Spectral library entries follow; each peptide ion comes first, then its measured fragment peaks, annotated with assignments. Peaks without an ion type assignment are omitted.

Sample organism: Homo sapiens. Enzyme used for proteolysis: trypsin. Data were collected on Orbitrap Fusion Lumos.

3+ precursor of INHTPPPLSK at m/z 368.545
110.072 / 3618 = imm. H, 129.102 / 10000 = y1-H2O, 130.086 / 3789 = y1-NH3, 147.113 / 4538 = y1, 216.135 / 1919 = y2-H2O, 234.145 / 7596 = y2, 273.146 / 861 = b5-H2O^2, 282.152 / 1181 = b5^2, 298.178 / 1490 = internal PLS, 347.186 / 3455 = b3-H2O
347.231 / 2324 = y3, 365.191 / 1654 = b3, 444.284 / 7549 = y4, 448.231 / 924 = b4-H2O, 449.218 / 851 = b4-NH3, 466.237 / 2048 = b4, 541.337 / 5441 = y5, 545.282 / 1090 = b5-H2O, 638.390 / 3023 = y6, 739.443 / 902 = y7
Match probability: 0.99